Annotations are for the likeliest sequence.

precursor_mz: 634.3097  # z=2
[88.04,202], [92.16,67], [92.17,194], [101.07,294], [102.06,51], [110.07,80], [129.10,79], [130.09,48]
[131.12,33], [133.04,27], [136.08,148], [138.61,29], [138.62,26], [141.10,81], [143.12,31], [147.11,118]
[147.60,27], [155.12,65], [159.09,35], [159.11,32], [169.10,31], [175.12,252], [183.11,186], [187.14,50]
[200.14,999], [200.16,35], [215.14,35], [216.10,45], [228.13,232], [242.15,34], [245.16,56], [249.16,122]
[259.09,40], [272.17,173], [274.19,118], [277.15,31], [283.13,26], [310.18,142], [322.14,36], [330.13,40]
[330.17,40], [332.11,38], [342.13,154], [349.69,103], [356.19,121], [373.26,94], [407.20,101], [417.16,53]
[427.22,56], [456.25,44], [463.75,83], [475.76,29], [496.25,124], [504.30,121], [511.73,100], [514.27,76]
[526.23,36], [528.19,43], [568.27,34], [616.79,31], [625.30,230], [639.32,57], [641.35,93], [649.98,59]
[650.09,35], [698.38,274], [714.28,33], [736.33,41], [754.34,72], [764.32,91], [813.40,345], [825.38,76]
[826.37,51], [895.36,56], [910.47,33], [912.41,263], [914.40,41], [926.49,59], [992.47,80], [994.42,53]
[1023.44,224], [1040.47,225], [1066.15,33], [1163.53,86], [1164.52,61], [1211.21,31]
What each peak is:
immonium Q	101.07
immonium E	102.06
y1-H2O	129.10
y1-NH3	130.09
immonium Y	136.08
y1	147.11
immonium W	159.09
a2	200.14
b2	228.13
y2	310.18
AEE internal	330.13
b3	356.19
SAEE internal	417.16
y3	496.25
y8-H2O^2	511.73
y9-H2O^2	568.27
y4	625.30
y5-H2O	736.33
y5	754.34
y6	825.38
y7	912.41
y8-NH3	1023.44
y8	1040.47
Ranked matches:
- NLQSAEEWYK, 0.90
Chemical formula: C57H82N14O19; Monoisotopic mass: 1266.5881 Da; Intensity explained: 44%; Cleavages seen: 8 of 9; Observed mass: 1266.605 Da

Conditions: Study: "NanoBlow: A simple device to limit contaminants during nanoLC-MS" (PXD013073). The sample was sourced from Mus musculus. Conditions of this sample: material: brain tryptic digest; dose: 100 ng peptide injected. Cleavage enzyme: trypsin. The instrument in this experiment was Q Exactive; ions were fragmented by HCD.